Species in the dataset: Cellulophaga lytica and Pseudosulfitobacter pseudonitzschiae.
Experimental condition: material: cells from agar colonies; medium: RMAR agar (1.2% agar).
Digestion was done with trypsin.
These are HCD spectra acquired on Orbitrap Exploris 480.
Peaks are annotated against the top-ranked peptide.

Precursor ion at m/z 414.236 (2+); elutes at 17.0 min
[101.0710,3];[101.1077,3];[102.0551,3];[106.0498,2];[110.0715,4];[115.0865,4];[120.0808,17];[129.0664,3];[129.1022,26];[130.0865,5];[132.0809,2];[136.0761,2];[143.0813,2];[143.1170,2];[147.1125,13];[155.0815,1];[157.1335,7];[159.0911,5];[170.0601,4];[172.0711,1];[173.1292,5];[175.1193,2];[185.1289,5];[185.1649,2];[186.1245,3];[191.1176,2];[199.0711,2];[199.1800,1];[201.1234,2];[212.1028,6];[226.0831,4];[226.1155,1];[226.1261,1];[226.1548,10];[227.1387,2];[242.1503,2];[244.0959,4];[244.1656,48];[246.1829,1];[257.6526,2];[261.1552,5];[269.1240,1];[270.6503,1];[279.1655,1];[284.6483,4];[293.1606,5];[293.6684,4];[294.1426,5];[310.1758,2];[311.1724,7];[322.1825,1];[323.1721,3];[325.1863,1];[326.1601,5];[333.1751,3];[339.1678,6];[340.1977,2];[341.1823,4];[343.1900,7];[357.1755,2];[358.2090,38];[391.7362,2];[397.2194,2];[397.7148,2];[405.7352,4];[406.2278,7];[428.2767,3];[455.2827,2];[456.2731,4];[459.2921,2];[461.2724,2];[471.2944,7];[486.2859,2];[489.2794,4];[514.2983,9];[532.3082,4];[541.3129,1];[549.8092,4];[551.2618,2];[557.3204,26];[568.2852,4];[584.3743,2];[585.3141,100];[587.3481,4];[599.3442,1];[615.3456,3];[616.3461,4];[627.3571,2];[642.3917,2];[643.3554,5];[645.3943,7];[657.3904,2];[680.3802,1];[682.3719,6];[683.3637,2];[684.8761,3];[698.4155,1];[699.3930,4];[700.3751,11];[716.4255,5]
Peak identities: y1 = 147.1125 | y2 = 261.1552 | y3 = 358.2090 | y4 = 471.2944 | y5 = 584.3743 | y6 = 698.4155 | b2 = 244.0959 | b3 = 357.1755 | y1-H2O = 129.1022 | y1-NH3 = 130.0865 | y3-H2O = 340.1977 | y3-NH3 = 341.1823 | b2-H2O = 226.0831 | b3-H2O = 339.1678 | a1 = 102.0551 | imm(K) = 101.1077
Peptide call: ENLLPNK 0.99
Theoretical neutral mass: 826.4549 Da
Share of listed intensity explained: 22%
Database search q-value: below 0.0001
Organism: Cellulophaga lytica
Neutral mass: 826.457 Da
Residues the ladder does not order: none